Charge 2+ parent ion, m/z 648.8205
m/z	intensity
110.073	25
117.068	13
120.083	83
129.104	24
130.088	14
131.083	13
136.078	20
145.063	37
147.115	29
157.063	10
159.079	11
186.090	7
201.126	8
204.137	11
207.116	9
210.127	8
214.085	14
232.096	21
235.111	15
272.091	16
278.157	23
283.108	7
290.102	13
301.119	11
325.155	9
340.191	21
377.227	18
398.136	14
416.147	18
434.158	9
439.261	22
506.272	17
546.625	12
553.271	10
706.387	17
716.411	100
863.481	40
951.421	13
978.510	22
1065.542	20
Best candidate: SGSSDFPIEVMK
Estimated confidence: high
Competing matches: -
PTMs: none; Formula: C56H89N13O20S; Precursor mass error: +15.2 ppm; Share of listed intensity explained: 73%; Backbone bonds with an ion: 9 of 11; Measured neutral mass: 1295.626 Da; Stretches of unproven order: S1-G2, P7-I8
Peak identities:
a2	117.068
immonium F	120.083
y1-H2O	129.104
y1-NH3	130.088
b2	145.063
y1	147.115
b3-H2O	214.085
b3	232.096
SSD-H2O internal	272.091
y2	278.157
SSD internal	290.102
b4-H2O	301.119
PIE internal	340.191
y3	377.227
b5-H2O	416.147
b5	434.158
PIEV internal	439.261
y4	506.272
y6	716.411
y7	863.481
y8	978.510
y9	1065.542

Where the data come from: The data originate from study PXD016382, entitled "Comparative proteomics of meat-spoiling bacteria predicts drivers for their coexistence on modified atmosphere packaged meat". Sample details: material: bacterial cells; medium: meat simulation medium; time: exponential growth phase. Cleavage enzyme: trypsin. Recorded with HCD fragmentation (instrument: Q Exactive HF-X).